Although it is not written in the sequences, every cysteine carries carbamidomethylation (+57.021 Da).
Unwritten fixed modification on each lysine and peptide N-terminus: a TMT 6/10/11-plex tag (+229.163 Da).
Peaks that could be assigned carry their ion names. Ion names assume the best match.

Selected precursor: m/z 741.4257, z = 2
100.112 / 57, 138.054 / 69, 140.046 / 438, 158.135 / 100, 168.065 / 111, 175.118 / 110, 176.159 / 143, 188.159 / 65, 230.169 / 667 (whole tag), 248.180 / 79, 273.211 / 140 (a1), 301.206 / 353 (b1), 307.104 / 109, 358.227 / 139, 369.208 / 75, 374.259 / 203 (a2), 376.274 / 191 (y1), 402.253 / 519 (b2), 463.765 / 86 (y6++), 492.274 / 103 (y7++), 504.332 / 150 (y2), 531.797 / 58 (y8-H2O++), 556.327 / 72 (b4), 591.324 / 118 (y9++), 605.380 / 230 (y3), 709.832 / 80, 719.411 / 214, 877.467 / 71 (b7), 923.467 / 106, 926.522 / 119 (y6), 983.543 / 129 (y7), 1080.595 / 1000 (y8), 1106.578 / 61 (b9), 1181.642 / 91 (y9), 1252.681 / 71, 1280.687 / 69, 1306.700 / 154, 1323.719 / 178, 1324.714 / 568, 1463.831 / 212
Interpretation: ATPGPSHTQK, 99%
Elemental formula: C59[13C]8H110N16[15N]2O19
Calculated mass: 1480.8404 Da
Mass error: -2.4 ppm
Backbone bonds with an ion: 7 of 9
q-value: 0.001
Protein: Protein HID1 (NEMVEDRAFT_v1g198576, A7RKV1)
Position in protein: 562-571
Observed mass: 1480.837 Da
Order not fixed by the main ion series: P5-H7

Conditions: Organism(s): Nematostella vectensis. Experimental condition: material: decellularized mesoglea (extracellular matrix). The peptides come from proteins digested with trypsin. For these measurements the instrument was Q Exactive.